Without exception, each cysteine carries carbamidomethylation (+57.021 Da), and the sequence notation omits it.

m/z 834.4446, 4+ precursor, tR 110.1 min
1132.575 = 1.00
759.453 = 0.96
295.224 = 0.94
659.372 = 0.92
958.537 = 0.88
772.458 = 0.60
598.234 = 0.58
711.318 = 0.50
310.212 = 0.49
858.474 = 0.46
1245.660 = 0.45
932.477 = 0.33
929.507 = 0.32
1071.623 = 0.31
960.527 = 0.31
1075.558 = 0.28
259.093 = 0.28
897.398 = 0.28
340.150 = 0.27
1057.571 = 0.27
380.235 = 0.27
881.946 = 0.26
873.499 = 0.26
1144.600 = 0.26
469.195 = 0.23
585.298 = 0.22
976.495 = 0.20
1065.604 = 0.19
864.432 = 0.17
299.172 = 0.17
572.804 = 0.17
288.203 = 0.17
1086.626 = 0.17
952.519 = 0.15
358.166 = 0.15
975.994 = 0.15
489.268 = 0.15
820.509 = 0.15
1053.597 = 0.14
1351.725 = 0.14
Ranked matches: {"LTIPPPLGPEAVAQSPLM(+15.99)NFLGDSNPFNLLR": 0.90}
Modified residues: oxidation on M18
Formula: C152H240N38O44S
Calculated monoisotopic mass: 3333.7431 Da
Mass error: +1.8 ppm
Share of listed intensity explained: 37%
Bonds covered: 10 of 30
Precursor neutral mass: 3333.749 Da
Order not shown by the fragments: L1-A11, V12-Q14, P16-F20, P26-L29, L30-R31
Matched peaks: y2 288.20 | VAQ internal 299.17 | b3-18 310.21 | y6^2+ 380.24 | y6 759.45 | y7 873.50 | y16^2+ 932.48 | y8 960.53 | y17^2+ 975.99 | y17^2+ M+1 976.50 | y9 1075.56 | b11 1086.63 | y10 1132.58 | y11 1245.66

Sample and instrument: The sample was taken from Homo sapiens. The digest was prepared with trypsin. The method of fragmentation was HCD.